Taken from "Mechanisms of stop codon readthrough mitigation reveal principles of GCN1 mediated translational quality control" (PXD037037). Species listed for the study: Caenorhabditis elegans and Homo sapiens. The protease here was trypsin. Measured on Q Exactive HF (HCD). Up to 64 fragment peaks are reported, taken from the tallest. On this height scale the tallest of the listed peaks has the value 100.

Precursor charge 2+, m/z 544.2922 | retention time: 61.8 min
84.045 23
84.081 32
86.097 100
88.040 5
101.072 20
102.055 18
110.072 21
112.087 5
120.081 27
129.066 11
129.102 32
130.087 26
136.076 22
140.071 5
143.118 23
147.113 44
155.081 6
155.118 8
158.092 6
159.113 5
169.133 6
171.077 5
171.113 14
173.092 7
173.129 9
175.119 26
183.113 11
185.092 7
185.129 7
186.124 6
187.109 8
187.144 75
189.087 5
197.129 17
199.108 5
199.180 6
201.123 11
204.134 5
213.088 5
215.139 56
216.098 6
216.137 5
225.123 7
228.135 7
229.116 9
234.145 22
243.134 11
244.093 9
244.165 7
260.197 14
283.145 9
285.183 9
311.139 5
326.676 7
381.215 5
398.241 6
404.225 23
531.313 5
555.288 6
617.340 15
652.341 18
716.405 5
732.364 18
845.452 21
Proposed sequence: EILDNVGTAR (confident, 99%)
Molecular formula: C45H78N14O17 | Explained intensity: 34% | Cleavages seen: 5 of 9 | Precursor neutral mass: 1086.570 Da | Stretches of unproven order: E1-I2, N5-V6, G7-A9
Interpreted peaks:
m/z 86.097: imm(L/I)
m/z 215.139: a2
m/z 175.119: y1
m/z 84.045: imm(E-H2O)
m/z 404.225: y4
m/z 845.452: y8
m/z 732.364: y7
m/z 102.055: a1
m/z 617.340: y6
m/z 243.134: b2
m/z 225.123: b2-H2O
m/z 158.092: y1-NH3
m/z 112.087: imm(R-NH3)
m/z 88.040: imm(D)